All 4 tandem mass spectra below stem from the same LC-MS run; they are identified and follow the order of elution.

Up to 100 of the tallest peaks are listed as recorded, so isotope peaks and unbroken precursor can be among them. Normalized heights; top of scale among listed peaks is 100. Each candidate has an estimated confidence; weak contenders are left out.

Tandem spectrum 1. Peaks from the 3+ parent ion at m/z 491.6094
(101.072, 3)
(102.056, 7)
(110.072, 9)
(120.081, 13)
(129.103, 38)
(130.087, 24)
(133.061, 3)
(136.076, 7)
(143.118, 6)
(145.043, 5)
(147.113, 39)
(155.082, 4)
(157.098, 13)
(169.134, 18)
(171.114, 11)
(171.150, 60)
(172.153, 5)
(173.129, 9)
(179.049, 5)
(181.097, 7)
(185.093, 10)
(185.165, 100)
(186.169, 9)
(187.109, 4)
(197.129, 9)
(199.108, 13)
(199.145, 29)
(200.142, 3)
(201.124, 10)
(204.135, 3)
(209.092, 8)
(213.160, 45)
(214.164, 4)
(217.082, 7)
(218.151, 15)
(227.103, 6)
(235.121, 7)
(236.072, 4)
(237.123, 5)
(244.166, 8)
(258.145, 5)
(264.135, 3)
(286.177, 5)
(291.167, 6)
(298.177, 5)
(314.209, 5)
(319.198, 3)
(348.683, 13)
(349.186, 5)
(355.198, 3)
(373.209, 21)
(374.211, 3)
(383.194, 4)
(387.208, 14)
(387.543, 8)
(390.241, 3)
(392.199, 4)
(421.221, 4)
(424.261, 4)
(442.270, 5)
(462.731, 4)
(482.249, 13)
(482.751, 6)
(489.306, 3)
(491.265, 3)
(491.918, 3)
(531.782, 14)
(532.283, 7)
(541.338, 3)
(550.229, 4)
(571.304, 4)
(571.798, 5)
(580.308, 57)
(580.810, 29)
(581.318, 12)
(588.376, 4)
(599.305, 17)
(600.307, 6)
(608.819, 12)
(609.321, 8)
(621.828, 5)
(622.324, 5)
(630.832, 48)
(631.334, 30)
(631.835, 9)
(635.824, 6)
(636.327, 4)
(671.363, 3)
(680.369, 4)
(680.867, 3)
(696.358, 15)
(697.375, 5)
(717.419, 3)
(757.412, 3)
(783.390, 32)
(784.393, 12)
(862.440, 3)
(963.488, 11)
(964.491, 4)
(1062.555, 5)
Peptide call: LVTPVTGRENSTAK - 0.99
Molecular formula: C62H109N19O22; Matched intensity: 58%; Order not fixed by the main ion series: G7-S11
Fragment annotation:
a(2)+ 185.165
y(11)++ 580.308
y(12)++ 630.832
b(2)+ 213.160
y(1)+ 147.113
y(1)-H2O+ 129.103
y(12)++ isotope 631.334
y(11)++ isotope 580.810
y(1)-NH3+ 130.087
int(PV-CO) 169.134
y(2)+ 218.151
y(11)+++ 387.208
y(10)++ 531.782
y(9)++ 482.249
int(TP) 199.108
y(9)+ 963.488
int(TP-CO) 171.114
y(2)-NH3+ 201.124
int(PV) 197.129
a(2)+ isotope 186.169
y(12)++ 2nd isotope 631.835
y(11)+++ isotope 387.543
imm E 102.056
int(TP-H2O) 181.097
y(10)++ isotope 532.283
y(9)++ isotope 482.751
y(12)-NH3++ 622.324
b(3)+ 314.209
int(VTP) 298.177
y(10)+ 1062.555
y(11)-NH3++ 571.798
y(12)-H2O++ 621.828
int(VTG) 258.145
y(9)+ isotope 964.491
b(2)+ isotope 214.164
y(11)-H2O++ 571.304
y(13)++ 680.369
y(13)-H2O++ 671.363
int(PVTG) 355.198
y(13)++ isotope 680.867
y(3)+ 319.198
y(2)-H2O+ 200.142
y(8)+ 862.440

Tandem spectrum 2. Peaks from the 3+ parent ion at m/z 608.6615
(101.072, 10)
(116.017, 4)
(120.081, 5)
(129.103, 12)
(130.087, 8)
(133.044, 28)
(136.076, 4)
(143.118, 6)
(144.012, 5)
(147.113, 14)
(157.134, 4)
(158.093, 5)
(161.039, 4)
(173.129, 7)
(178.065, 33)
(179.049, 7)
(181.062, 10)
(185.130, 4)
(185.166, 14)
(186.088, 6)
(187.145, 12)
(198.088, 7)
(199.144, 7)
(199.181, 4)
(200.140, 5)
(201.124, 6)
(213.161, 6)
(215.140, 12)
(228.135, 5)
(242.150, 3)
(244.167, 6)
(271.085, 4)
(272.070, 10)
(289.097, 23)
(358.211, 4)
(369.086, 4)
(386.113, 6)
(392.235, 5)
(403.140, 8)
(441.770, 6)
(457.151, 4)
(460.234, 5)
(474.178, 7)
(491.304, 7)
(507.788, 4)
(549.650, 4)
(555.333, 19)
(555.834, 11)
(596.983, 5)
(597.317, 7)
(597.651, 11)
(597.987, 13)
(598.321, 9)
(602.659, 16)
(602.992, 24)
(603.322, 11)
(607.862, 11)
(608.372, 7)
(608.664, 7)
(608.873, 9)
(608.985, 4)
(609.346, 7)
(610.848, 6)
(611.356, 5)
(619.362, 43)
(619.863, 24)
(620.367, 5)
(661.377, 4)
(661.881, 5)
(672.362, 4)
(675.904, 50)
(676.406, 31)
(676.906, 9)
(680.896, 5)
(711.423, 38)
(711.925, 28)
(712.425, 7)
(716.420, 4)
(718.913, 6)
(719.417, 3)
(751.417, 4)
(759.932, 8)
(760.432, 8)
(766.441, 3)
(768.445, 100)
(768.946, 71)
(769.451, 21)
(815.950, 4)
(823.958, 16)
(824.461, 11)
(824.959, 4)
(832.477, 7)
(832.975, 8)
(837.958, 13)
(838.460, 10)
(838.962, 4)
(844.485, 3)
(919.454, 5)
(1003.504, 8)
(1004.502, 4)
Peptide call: C(cam)QNALQQVVARQGRPV - 0.99
Molecular formula: C75H130N28O23S; Matched intensity: 67%; Order not fixed by the main ion series: A10-R14, P15-V16
Fragment annotation:
y(14)++ 768.445
y(14)++ isotope 768.946
y(12)++ 675.904
y(11)++ 619.362
y(13)++ 711.423
y(12)++ isotope 676.406
a(1)+ 133.044
y(13)++ isotope 711.925
prec-NH3+++ 602.992
y(11)++ isotope 619.863
b(2)+ 289.097
y(14)++ 2nd isotope 769.451
y(10)++ 555.333
y(15)-NH3++ 823.958
prec-H2O+++ 602.659
y(2)+ 215.140
prec-NH3+++ isotope 603.322
y(15)-NH3++ isotope 824.461
y(10)++ isotope 555.834
b(2)-NH3+ 272.070
imm Q 101.072
y(12)++ 2nd isotope 676.906
b(3)+ 403.140
y(14)-NH3++ 759.932
y(14)-NH3++ isotope 760.432
y(15)++ isotope 832.975
y(13)++ 2nd isotope 712.425
b(4)+ 474.178
y(15)++ 832.477
int(VV) 199.144
prec+++ 608.664
y(9)++ 491.304
y(8)++ 441.770
int(NA) 186.088
b(3)-NH3+ 386.113
y(11)-NH3++ 610.848
y(7)++ 392.235
int(QV) 228.135
y(11)++ 2nd isotope 620.367
int(QV-CO) 200.140
int(NA-CO) 158.093
int(AL) 185.130
b(4)-NH3+ 457.151
b(2)-H2O+ 271.085
y(15)-NH3++ 2nd isotope 824.959
int(AL-CO) 157.134
int(LQ) 242.150
y(7)-NH3+ 766.441

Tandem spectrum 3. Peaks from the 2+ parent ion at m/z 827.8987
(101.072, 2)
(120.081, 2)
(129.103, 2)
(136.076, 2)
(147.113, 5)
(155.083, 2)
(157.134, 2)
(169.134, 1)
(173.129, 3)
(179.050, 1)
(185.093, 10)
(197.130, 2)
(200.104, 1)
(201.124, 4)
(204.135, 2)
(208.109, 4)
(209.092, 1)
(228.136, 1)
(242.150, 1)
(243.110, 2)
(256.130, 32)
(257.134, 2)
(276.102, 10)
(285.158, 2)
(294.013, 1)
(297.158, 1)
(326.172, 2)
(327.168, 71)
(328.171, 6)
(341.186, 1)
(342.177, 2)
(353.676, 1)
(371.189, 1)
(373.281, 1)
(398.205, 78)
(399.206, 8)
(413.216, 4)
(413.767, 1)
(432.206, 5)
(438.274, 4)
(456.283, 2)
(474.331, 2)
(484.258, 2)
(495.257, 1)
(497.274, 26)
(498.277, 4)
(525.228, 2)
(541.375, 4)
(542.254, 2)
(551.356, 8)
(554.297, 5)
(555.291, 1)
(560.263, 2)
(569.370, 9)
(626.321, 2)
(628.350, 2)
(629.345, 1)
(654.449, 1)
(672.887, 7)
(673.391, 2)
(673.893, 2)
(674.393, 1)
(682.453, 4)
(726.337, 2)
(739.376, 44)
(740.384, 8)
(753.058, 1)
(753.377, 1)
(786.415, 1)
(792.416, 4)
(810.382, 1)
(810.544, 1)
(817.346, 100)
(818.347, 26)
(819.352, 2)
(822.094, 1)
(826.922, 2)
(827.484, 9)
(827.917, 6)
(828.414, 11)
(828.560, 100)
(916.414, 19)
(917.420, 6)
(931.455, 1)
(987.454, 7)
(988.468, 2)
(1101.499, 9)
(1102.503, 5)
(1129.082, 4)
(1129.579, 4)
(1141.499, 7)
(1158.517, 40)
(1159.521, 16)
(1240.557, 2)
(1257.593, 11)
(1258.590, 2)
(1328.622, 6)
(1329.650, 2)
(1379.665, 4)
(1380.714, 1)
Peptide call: (ac)-AAAAAVGNAVPC(cam)GARPC(cam) - 0.99
Molecular formula: C67H111N23O22S2; Matched intensity: 69%; Order not fixed by the main ion series: A1-A2, P11-C12, G13-A14
Fragment annotation:
y(7)+ 817.346
b(5)+ 398.205
b(4)+ 327.168
b(9)+ 739.376
y(11)+ 1158.517
b(3)+ 256.130
b(6)+ 497.274
y(7)+ isotope 818.347
y(8)+ 916.414
y(11)+ isotope 1159.521
y(12)+ 1257.593
y(2)+ 276.102
b(2)+ 185.093
y(10)+ 1101.499
b(9)+ isotope 740.384
b(5)+ isotope 399.206
y(9)+ 987.454
y(11)-NH3+ 1141.499
b(4)+ isotope 328.171
y(8)+ isotope 917.420
y(13)+ 1328.622
b(7)+ 554.297
y(3)+ 432.206
y(10)+ isotope 1102.503
b(6)+ isotope 498.277
y(5)+ 560.263
y(12)+ isotope 1258.590
b(3)+ isotope 257.134
int(PC(cam)GAR) 542.254
y(12)-NH3+ 1240.557
int(AVGN) 342.177
int(NAV) 285.158
int(GNA) 243.110
y(7)+ 2nd isotope 819.352
int(VP) 197.130
int(VP-CO) 169.134
int(AAV) 242.150
y(1)+ 179.050
a(3)+ 228.136

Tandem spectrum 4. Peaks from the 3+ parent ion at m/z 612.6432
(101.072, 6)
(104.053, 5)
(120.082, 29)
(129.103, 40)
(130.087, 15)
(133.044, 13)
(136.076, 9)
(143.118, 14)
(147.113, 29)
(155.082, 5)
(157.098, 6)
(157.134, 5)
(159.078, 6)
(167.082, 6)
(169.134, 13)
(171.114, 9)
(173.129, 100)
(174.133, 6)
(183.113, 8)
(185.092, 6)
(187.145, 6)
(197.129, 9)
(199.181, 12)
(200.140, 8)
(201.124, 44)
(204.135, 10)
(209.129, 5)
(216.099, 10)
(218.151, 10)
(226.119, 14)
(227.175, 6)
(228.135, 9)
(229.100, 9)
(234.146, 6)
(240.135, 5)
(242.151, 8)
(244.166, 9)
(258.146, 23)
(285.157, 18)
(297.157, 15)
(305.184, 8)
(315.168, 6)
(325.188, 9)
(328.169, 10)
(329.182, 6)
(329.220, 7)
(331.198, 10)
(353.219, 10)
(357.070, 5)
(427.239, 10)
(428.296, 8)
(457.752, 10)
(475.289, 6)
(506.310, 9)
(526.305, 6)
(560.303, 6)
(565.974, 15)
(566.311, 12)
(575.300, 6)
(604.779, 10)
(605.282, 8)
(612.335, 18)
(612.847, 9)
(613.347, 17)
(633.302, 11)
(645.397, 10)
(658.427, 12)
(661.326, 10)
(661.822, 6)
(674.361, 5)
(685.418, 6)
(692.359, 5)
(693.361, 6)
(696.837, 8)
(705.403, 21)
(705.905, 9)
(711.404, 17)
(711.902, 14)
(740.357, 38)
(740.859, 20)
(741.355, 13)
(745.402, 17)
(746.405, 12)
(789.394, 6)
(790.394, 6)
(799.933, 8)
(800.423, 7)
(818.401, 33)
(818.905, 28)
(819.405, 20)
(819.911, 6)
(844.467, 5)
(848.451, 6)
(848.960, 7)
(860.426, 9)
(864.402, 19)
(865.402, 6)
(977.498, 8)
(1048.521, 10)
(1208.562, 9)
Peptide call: SLGVSALC(cam)AIC(cam)GDRATGK - 0.99
Molecular formula: C74H130N24O26S2; Matched intensity: 46%; Order not fixed by the main ion series: S1-L2, C11-A15
Fragment annotation:
a(2)+ 173.129
b(2)+ 201.124
y(1)-H2O+ 129.103
y(14)++ 740.357
y(16)++ 818.401
y(1)+ 147.113
y(16)++ isotope 818.905
b(3)+ 258.146
y(16)++ 2nd isotope 819.405
y(14)++ isotope 740.859
y(8)+ 864.402
y(1)-NH3+ 130.087
y(14)++ 2nd isotope 741.355
imm C(cam) 133.044
y(2)+ 204.135
y(11)++ 604.779
y(12)++ 661.326
y(10)+ 1048.521
y(11)+ 1208.562
y(9)+ 977.498
y(13)++ 696.837
b(2)-H2O+ 183.113
y(3)+ 305.184
y(11)++ isotope 605.282
y(6)-H2O++ 315.168
y(16)++ 3rd isotope 819.911
a(2)+ isotope 174.133
y(8)+ isotope 865.402
y(12)++ isotope 661.822
b(3)-H2O+ 240.135

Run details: Taxon: Homo sapiens. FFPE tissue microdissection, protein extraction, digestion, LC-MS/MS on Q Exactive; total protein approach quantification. Sample conditions: material: colorectal tissue, microdissected cells (FFPE); clinical group: cancer. Fragmentation was done with HCD.